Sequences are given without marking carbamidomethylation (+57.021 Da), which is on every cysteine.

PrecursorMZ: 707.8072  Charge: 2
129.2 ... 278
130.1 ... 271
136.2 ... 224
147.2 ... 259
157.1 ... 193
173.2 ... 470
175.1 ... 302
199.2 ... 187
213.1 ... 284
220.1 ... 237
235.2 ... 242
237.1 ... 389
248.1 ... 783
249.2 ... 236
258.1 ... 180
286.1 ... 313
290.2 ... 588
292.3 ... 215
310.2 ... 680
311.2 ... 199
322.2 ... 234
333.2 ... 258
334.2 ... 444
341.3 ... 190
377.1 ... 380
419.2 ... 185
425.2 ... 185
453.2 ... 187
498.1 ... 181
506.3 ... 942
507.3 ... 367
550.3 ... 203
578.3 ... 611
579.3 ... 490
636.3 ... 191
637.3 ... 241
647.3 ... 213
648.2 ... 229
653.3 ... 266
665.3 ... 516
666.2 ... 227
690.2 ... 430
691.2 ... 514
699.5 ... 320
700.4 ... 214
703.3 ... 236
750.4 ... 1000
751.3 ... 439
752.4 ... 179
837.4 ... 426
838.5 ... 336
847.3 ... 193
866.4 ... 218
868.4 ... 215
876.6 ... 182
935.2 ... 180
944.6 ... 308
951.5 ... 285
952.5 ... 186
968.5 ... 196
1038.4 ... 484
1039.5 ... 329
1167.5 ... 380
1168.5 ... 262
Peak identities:
- 173.2: y(2)
- 310.2: y(3)
- 506.3: y(5)
- 653.3: y(6)
- 750.4: y(7)
- 837.4: y(8)
- 419.2: y(8)^2+
- 951.5: y(9)
- 1038.4: y(10)
- 1167.5: y(11)
- 248.1: b(2)
- 377.1: b(3)
- 578.3: b(5)
- 665.3: b(6)
- 647.3: b(6)-H2O
- 648.2: b(6)-NH3
- 220.1: a(2)
- 637.3: a(6)
- 507.3: y(5) 13C
- 666.2: b(6) 13C
- 751.3: y(7) 13C
- 952.5: y(9) 13C
- 1039.5: y(10) 13C
- 1168.5: y(11) 13C
Assignment: SCESNSPFPVHPG (99%)
Elemental formula: C60H87N17O21S
Mass error: +1.1 ppm
Intensity explained: 49%
Cleavages seen: 9 of 12
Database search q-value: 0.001
Neutral mass: 1413.600 Da
Termini: one end was not made by the enzyme
Order not fixed by the main ion series: S1-C2, P9-V10, P12-G13

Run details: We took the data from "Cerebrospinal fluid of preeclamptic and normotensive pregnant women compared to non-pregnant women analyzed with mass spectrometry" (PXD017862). Sample from Homo sapiens. The sample: material: cerebrospinal fluid. Enzyme: trypsin. The instrument in this experiment was Orbitrap Fusion Lumos; ions were fragmented by HCD. Fragment m/z values are accurate only to about 0.5.